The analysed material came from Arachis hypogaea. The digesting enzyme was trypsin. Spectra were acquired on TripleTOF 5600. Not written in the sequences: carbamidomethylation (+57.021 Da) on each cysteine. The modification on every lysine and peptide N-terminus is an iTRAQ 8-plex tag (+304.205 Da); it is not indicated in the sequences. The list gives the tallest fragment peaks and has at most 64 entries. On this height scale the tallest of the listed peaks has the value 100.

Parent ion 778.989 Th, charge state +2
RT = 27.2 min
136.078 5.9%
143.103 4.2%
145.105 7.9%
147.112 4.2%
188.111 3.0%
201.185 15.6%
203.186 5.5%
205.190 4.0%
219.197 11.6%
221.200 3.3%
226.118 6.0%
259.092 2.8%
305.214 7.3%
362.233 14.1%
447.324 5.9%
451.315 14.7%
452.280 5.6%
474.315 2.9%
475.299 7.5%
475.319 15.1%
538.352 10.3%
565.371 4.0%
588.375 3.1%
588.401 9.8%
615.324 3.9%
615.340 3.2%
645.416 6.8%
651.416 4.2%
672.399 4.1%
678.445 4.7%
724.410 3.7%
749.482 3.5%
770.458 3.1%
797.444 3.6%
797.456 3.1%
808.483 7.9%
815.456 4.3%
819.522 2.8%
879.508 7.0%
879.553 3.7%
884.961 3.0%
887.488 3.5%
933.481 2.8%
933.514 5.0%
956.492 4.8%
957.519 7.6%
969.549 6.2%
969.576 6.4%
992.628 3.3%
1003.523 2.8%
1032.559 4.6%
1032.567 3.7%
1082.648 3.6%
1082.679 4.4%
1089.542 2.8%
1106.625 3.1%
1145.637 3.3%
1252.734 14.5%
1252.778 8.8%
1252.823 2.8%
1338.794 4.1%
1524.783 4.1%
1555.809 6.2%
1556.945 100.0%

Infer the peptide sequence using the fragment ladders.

Precursor (2+) at m/z 778.989: neutral mass 1555.963 Da.

y series, read from the C-terminus, beginning at water plus a proton (19.018):
y1 451.315: +432.297 = K(+304.21)
y2 565.371: +114.056 = N
y3 678.445: +113.074 = L/I
y4 749.482: +71.037 = A
y6 969.576: +220.094 = a gap consistent with G + Y
y7 1082.648: +113.072 = L/I
Interval from the last y ion to the full peptide (MH+): 474.32 = a gap consistent with A + V, or G + L/I, after taking off the terminal +304.21

Reading the b ions from the N-terminus, with a proton (1.007) as the start:
b1 362.233: +361.226 = G with the terminal +304.21
b2 475.319: +113.086 = L/I
b3 588.401: +113.082 = L/I
b4 645.416: +57.015 = G
b5 808.483: +163.067 = Y
b6 879.508: +71.025 = A
Subtracting water and the last b ion from MH+: 659.45 = a gap, not read here

Peptide matched to the spectrum: GIIGYALNK, computed mass 1555.955 Da. The masses do not tell L from I, so that choice is not read from the ladders.

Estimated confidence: secure, 99%
Interpreted peaks: 451.315 y1+; 565.371 y2+; 678.445 y3+; 749.482 y4+; 969.576 y6+; 1082.648 y7+; 362.233 b1+; 475.319 b2+; 588.401 b3+; 645.416 b4+; 808.483 b5+; 879.508 b6+; 447.324 a2+; 770.458 p-NH3++; 136.078 Y immonium; 305.214 intact tag